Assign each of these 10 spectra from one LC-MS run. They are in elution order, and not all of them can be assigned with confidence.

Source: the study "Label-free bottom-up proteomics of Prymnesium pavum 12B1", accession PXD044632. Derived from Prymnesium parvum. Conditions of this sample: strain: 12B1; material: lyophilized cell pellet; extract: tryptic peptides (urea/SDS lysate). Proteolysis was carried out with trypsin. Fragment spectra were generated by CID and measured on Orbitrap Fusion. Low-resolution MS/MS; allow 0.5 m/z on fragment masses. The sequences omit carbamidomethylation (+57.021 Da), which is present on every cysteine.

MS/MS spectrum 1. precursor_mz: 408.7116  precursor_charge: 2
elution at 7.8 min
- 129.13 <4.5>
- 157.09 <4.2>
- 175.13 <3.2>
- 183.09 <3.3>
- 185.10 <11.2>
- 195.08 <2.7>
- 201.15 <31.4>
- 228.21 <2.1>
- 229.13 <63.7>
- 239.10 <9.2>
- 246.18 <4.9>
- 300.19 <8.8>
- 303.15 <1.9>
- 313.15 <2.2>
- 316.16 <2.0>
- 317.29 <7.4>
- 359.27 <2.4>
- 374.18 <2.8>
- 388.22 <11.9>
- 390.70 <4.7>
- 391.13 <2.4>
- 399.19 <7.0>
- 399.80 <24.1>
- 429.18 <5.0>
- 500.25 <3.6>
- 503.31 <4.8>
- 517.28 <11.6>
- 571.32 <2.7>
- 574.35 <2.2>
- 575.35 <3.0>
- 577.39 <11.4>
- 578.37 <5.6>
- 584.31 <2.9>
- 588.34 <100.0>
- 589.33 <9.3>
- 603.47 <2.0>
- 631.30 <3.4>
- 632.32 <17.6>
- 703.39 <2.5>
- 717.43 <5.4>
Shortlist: {"VEAEAAAR": "99%"}
Labelled peaks: y1 = 175.13; y2 = 246.18; y3 = 317.29; y4 = 388.22; y5 = 517.28; y6 = 588.34; y7 = 717.43; y7^2+ = 359.27; b2 = 229.13; b3 = 300.19; b4 = 429.18; y1-18 = 157.09; y2-18 = 228.21; a2 = 201.15; precursor-18^2+ = 399.80; y6 M+1 = 589.33

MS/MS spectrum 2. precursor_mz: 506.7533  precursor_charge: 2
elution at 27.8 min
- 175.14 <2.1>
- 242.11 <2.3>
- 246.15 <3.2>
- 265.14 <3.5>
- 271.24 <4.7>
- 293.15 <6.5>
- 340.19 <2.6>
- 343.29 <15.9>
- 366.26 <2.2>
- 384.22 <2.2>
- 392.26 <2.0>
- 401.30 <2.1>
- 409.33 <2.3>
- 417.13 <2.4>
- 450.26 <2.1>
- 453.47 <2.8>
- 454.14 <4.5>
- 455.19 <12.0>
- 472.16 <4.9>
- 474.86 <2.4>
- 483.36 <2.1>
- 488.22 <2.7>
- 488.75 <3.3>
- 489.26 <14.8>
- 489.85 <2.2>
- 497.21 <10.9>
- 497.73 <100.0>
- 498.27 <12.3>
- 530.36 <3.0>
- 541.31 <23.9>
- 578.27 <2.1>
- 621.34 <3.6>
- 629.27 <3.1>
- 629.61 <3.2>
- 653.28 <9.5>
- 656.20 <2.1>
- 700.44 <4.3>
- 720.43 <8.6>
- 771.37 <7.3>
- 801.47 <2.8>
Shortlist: {"QLDDPTPAR": "99%"}
Labelled peaks: y1 = 175.14; y2 = 246.15; y3 = 343.29; y5 = 541.31; y5^2+ = 271.24; y7 = 771.37; b2 = 242.11; b4 = 472.16; b3-17 = 340.19; b4-18 = 454.14; b4-17 = 455.19; b6-17 = 653.28; precursor-18^2+ = 497.73

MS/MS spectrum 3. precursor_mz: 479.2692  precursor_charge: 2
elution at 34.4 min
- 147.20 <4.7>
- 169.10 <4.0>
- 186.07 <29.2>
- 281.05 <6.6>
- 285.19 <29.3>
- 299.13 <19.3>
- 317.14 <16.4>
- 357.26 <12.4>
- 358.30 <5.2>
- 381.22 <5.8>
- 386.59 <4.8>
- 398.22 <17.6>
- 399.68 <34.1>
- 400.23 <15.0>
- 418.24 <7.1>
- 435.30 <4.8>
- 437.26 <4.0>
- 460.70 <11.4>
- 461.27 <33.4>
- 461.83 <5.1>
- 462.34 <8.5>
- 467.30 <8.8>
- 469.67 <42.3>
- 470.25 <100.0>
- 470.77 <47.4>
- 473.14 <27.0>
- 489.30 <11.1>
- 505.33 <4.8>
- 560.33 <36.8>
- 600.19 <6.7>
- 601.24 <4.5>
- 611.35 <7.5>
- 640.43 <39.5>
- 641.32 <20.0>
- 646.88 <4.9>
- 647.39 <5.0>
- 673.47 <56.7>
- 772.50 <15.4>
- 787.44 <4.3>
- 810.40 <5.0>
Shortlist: {"ANVIAAAAEK": "99%"}
Labelled peaks: y1 = 147.20; y4 = 418.24; y5 = 489.30; y6 = 560.33; y7 = 673.47; y8 = 772.50; b2 = 186.07; b3 = 285.19; b4 = 398.22; b7 = 611.35; y4-18 = 400.23; b2-17 = 169.10; b4-17 = 381.22; precursor-18^2+ = 470.25

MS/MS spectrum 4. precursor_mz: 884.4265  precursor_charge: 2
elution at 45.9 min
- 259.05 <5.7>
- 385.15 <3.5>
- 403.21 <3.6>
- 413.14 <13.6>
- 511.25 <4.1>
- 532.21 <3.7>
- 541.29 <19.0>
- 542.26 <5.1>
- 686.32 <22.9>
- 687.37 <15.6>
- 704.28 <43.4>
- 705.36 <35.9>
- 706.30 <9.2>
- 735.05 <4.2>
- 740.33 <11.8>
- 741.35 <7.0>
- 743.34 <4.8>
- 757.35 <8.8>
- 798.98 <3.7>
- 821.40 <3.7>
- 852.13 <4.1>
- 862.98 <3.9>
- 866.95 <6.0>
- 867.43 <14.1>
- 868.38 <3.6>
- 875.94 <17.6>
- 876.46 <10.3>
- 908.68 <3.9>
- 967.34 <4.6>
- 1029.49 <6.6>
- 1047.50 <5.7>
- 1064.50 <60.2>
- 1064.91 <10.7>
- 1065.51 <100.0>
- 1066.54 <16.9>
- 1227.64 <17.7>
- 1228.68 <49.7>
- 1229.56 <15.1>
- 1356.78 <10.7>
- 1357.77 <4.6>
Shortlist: {"GPEEKYPGGITQGGYSK": "99%"}
Labelled peaks: y5 = 511.25; y7 = 740.33; y10 = 967.34; y11 = 1064.50; y12 = 1227.64; y14^2+ = 743.34; b4 = 413.14; b5 = 541.29; b6 = 704.28; y11-17 = 1047.50; b6-18 = 686.32; a4 = 385.15; b5 M+1 = 542.26; y7 M+1 = 741.35

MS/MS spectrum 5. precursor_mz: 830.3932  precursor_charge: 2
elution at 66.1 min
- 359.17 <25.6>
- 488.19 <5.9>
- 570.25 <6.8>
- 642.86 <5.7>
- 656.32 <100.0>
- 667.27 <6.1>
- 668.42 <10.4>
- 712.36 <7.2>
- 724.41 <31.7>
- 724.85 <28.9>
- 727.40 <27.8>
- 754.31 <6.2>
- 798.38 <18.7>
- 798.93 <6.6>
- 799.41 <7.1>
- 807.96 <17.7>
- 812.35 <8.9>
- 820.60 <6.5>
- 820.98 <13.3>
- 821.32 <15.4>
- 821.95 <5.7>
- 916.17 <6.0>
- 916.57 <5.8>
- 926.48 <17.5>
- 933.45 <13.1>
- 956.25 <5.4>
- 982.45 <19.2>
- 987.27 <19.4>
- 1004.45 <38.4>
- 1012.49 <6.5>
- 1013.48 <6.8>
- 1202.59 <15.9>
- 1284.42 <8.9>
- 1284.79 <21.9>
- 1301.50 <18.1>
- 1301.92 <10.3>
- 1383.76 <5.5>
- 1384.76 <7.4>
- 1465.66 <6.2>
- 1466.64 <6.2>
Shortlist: {"GFGNPNFQAAPAEPSR": "90%"}
Labelled peaks: y4 = 488.19; y6 = 656.32; y7 = 727.40; y8 = 798.38; y9 = 926.48; y12 = 1284.79; y12^2+ = 642.86; b9 = 933.45; b10 = 1004.45; b13 = 1301.50; b6-17 = 570.25; y3 or b4-17 = 359.17; precursor-18^2+ = 821.32

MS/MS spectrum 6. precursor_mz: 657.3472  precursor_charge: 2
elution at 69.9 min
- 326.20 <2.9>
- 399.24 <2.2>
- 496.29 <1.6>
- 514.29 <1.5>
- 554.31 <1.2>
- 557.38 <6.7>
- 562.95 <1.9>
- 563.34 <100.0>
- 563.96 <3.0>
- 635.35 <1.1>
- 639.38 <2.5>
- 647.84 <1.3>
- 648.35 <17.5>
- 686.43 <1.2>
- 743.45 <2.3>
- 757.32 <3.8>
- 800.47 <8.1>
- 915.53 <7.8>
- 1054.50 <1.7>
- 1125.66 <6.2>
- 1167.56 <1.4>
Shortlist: {"STPIDGGEPSILK": "99%"}
Labelled peaks: y5 = 557.38; y6 = 686.43; y7 = 743.45; y8 = 800.47; y9 = 915.53; y11 = 1125.66; y11^2+ = 563.34; b4 = 399.24; b5 = 514.29; b8 = 757.32; b11 = 1054.50; b12 = 1167.56; b5-18 = 496.29; precursor-18^2+ = 648.35

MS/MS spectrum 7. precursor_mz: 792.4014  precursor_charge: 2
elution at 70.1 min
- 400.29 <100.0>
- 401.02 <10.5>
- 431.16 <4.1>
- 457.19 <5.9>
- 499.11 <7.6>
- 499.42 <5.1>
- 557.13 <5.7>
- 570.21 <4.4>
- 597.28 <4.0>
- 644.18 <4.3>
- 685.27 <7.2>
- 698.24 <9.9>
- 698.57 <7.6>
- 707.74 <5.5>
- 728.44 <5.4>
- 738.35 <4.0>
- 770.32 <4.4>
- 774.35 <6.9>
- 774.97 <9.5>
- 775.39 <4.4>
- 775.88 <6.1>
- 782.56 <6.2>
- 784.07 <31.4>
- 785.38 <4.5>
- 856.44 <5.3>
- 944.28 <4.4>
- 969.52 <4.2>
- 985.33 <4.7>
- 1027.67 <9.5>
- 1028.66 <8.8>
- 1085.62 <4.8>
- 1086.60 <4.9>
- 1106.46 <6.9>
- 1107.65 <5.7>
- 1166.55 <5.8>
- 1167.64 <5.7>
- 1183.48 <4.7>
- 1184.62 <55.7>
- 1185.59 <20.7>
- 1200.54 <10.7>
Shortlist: {"LSAEELQQDAVPQR": "90%"}
Labelled peaks: y3 = 400.29; y4 = 499.11; y5 = 570.21; y6 = 685.27; y10 = 1183.48; b4 = 401.02; b10 = 1085.62; b11 = 1184.62; b11 M+1 = 1185.59

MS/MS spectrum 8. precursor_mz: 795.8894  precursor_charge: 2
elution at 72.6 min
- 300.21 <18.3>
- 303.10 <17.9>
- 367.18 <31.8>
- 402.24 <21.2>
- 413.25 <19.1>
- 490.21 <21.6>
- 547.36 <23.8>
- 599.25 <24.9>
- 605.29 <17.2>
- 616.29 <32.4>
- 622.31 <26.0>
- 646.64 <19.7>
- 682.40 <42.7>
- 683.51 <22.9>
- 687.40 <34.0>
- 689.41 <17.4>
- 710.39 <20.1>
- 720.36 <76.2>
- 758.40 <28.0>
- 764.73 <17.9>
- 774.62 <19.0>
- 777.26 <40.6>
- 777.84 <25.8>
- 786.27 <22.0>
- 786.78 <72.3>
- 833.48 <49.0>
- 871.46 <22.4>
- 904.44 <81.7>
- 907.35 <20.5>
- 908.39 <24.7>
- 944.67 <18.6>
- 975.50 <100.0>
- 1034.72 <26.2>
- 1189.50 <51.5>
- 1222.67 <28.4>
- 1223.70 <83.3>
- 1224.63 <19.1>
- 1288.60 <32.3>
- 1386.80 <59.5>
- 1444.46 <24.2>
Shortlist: {"ITVEDGAMQVDGTVR": "60%"}
Labelled peaks: y5 = 547.36; y6 = 646.64; y7 = 774.62; precursor-18^2+ = 786.78

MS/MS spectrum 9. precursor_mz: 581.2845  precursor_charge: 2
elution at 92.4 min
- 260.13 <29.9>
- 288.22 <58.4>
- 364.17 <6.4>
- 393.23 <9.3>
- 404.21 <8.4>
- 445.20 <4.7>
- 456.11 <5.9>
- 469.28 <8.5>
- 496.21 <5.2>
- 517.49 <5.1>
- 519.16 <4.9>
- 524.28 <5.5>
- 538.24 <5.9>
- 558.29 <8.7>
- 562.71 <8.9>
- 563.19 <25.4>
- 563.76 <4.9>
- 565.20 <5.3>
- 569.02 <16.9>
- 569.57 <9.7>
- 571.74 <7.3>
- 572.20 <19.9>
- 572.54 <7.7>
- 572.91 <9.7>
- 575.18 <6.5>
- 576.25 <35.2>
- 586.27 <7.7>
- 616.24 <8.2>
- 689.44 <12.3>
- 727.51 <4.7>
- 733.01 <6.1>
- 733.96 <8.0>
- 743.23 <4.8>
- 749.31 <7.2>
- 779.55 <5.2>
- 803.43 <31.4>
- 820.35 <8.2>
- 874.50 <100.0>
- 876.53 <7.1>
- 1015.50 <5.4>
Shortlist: {"TWANLGDWAK": "99%"}
Labelled peaks: y3 = 404.21; y4 = 519.16; y5 = 576.25; y6 = 689.44; y7 = 803.43; y8 = 874.50; b2 = 288.22; b5 = 586.27; b9 = 1015.50; y7-18^2+ = 393.23; b4-17 = 456.11; a2 = 260.13; a4 = 445.20; y5-18 or a5 = 558.29; precursor-18^2+ = 572.20

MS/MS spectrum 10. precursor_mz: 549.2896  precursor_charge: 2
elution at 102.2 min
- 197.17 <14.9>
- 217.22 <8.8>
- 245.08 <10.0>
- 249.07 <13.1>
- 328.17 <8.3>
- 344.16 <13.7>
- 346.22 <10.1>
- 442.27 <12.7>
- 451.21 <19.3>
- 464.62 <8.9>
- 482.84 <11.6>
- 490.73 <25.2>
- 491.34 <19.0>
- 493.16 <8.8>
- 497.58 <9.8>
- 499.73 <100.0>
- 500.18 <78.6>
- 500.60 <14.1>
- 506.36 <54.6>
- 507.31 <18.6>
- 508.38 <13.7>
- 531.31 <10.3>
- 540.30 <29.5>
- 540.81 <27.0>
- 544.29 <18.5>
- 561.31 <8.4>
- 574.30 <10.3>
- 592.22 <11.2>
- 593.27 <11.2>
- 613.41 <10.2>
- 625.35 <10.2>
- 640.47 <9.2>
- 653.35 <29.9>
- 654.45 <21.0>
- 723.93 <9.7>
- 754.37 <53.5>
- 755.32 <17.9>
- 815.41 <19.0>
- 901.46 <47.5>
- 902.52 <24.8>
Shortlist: {"VPFTFPFSR": "99%"}
Labelled peaks: y4 = 506.36; y5 = 653.35; y6 = 754.37; y7 = 901.46; y7^2+ = 451.21; y8^2+ = 499.73; b2 = 197.17; b3 = 344.16; b5 = 592.22; y2-17 = 245.08; b5-18 = 574.30; precursor-18^2+ = 540.30; y4 M+1 = 507.31; y6 M+1 = 755.32; y7 M+1 = 902.52